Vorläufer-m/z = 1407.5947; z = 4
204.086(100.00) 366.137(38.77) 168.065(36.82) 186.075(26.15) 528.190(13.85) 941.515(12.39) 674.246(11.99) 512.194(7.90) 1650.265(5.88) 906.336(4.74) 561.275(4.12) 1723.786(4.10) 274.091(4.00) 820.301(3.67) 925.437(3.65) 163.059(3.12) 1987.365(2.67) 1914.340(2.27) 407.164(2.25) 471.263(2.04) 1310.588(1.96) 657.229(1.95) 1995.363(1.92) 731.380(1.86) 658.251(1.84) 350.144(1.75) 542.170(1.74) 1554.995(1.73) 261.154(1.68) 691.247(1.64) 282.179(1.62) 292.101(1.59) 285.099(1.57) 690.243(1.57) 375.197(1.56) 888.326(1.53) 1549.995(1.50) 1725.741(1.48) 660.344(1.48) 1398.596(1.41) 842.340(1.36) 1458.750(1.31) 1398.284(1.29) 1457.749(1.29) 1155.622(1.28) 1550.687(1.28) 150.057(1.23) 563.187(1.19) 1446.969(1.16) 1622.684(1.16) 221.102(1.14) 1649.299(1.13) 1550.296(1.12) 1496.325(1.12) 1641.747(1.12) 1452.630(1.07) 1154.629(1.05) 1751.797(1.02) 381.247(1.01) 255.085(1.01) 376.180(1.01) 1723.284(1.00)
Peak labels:
261.154	y3
375.197	y4
561.275	y5
660.344	y6
731.380	y7
941.515	y9
471.263	y9++
1154.629	y11
1457.749	y14
285.099	b2
563.187	b4
691.247	b5
906.336	b7
221.102	b2-CH4SO
842.340	b7-CH4SO
888.326	b7-H2O
168.065	ox HexNAc-2H2O
186.075	ox HexNAc-H2O
204.086	ox HexNAc
274.091	ox NeuAc-H2O
292.101	ox NeuAc
366.137	ox HexHexNAc
512.194	ox HexHexNAcFuc
528.190	ox Hex2HexNAc
657.229	ox HexHexNAcNeuAc
1650.265	Y1++
1723.284	Y1+Fuc++
1751.797	Y2++
282.179	internal-PIA
381.247	internal-VPIA
1458.750	y14 iso1
Proposed peptides: {"M[Oxidation]HYDQSQPPYYNVTAMNVPIAVWNGGK carrying about 2530 Da of N-glycan of unsettled composition, taking the precursor as the M+1 isotope peak": "very likely"}

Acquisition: enzyme=trypsin. Fragmentation = HCD.